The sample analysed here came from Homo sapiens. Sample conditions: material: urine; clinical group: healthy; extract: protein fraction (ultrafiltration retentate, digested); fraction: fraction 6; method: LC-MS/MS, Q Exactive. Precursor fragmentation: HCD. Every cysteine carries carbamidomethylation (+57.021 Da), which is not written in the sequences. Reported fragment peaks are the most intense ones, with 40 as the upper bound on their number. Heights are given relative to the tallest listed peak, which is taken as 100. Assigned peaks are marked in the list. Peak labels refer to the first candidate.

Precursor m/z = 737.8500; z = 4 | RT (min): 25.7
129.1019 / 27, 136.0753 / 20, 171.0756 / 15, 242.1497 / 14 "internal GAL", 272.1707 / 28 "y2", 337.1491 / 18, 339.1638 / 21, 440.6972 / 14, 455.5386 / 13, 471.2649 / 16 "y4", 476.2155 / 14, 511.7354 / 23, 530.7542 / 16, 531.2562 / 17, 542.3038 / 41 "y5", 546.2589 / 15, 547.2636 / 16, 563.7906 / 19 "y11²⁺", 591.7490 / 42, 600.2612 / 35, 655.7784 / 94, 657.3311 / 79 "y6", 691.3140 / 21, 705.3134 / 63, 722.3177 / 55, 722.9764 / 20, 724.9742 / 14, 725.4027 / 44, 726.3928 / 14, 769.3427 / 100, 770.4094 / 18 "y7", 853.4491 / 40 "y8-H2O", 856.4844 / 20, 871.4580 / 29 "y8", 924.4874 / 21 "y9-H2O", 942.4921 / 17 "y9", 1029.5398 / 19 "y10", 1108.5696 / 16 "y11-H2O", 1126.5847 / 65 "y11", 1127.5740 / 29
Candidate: QRRDDDGALHAACQVQPSATLDAAQPR isolated at M+1
Confidence in the match: outside chance
Also possible: QRRDDDGALHAACQ[Deamidated]VQPSATLDAAQPR, outside chance; Q[Deamidated]RRDDDGALHAACQVQPSATLDAAQPR, outside chance; QRRDDDGALHAACQVQ[Deamidated]PSATLDAAQPR, outside chance
From protein: Extracellular superoxide dismutase [Cu-Zn] (SOD3, P08294); Position in protein: 51-77; Protein's organism: Homo sapiens